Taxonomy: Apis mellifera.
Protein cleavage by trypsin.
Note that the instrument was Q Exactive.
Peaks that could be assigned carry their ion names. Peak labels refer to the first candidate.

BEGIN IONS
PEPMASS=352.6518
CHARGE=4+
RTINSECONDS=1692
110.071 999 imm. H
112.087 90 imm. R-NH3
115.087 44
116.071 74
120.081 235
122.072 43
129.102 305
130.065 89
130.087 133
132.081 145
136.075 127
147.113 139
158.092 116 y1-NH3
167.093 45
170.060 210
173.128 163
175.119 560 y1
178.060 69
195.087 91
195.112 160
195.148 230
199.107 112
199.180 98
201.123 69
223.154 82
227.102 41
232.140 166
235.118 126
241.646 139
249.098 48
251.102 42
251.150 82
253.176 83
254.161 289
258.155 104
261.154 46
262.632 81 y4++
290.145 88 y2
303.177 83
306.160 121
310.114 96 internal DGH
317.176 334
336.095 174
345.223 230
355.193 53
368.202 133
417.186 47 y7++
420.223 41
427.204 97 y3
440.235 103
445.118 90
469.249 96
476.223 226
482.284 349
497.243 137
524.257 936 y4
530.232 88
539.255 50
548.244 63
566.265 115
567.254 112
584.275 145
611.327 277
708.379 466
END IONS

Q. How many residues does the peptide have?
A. It contains 11 residues.

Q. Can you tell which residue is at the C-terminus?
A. R, arginine.

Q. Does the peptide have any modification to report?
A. Yes, it carries carbamidomethylation on C2.

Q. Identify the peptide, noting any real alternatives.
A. WC[+57.0215]DLDGHPHDR
Reliability: very high, 99%
Runners-up: none

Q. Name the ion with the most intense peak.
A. The ion imm. H accounts for m/z 110.071: the immonium ion of histidine.

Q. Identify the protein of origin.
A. SPARC (LOC408937, A0A7M7GQ39), residues 227 to 237.

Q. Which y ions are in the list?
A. y1, y2, y3, y4 and y7.